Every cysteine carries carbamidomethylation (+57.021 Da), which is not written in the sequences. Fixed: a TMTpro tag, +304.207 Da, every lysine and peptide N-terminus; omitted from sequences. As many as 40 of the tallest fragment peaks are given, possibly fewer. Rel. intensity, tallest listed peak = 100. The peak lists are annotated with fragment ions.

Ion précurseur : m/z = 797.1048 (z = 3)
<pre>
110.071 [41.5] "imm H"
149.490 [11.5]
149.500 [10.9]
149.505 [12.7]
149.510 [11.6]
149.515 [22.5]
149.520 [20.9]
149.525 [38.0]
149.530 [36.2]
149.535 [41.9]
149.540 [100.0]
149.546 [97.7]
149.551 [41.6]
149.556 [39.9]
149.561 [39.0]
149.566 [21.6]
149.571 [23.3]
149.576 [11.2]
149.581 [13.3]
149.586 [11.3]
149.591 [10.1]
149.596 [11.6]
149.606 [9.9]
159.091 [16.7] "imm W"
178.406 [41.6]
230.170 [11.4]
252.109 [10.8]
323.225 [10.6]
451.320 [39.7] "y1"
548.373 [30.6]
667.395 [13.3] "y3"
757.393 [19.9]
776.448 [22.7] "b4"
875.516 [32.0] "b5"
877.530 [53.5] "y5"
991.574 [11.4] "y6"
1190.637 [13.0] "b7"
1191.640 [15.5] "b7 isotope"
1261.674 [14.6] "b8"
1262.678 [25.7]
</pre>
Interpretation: LETQVWEAHNPLTDK
Assignment confidence: 0.99
Other possibilities: nothing close
Formula: C95[13C]14H171N23[15N]4O32
Calculated mass: 2388.2935 Da
Error: -0.4 ppm
Intensity explained: 26%
Bond coverage: 8 of 14
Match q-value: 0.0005
Protein: Metastasis-associated protein MTA1 (MTA1, Q13330)
Location: 194-208
Organism: Homo sapiens
Precursor neutral mass: 2388.293 Da
Order not shown by the fragments: L1-Q4, W6-E7, P11-L12, T13-D14

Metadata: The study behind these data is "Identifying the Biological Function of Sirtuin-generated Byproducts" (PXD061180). The biological source of the sample is Homo sapiens. Sample conditions: strain: HCT116; material: cell lysate; extract: soluble fraction after 48-58 °C heat gradient; multiplexed treatments: water control, O-acetyl-ADP-ribose, ADP-ribose, nicotinamide, NAD, AMP (1 mM each). The protease here was trypsin. Spectra from Orbitrap Fusion Lumos, fragmentation method HCD.